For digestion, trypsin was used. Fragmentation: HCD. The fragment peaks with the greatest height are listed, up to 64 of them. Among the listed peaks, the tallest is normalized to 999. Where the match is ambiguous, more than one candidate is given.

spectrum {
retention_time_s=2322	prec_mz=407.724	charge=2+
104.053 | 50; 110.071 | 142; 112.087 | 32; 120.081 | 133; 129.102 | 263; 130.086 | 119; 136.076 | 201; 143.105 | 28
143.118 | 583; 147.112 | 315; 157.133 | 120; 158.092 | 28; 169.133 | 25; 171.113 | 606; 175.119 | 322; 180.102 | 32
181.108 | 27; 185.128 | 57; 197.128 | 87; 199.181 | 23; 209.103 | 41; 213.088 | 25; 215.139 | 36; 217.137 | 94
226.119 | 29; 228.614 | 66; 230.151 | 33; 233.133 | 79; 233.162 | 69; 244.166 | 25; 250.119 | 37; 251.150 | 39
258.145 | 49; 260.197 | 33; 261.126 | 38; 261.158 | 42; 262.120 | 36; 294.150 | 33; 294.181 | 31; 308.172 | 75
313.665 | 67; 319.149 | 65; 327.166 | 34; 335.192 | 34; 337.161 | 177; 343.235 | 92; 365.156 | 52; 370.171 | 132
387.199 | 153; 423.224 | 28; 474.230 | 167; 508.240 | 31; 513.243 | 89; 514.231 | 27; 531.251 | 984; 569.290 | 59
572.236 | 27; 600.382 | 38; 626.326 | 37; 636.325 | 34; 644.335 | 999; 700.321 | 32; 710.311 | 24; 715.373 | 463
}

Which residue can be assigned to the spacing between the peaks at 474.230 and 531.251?
The peaks are 57.021 apart, matching glycine (G) with residue mass 57.021.

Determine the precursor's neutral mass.
Computed: 813.433 Da. Method: (m/z − 1.00728) × 2.

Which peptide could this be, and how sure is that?
#1 VALGSPDR | 0.99

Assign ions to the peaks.
* 175.119 = y1
* 387.199 = y3
* 474.230 = y4
* 531.251 = y5
* 644.335 = y6
* 715.373 = y7
* 171.113 = b2
* 158.092 = y1-NH3
* 370.171 = y3-NH3
* 228.614 = y4-H2O++
* 513.243 = y5-H2O
* 626.326 = y6-H2O
* 313.665 = y6-H2O++
* 143.118 = a2
* 157.133 = AL-CO internal
* 185.128 = AL internal
* 213.088 = PD internal
* 258.145 = LGS internal
* 112.087 = imm(R-NH3)

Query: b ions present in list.
b2.

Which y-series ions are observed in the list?
y1, y3, y4, y5, y6 and y7.

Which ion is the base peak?
m/z 644.335 corresponds to y6, i.e. the last 6 residues (LGSPDR), charge 1+.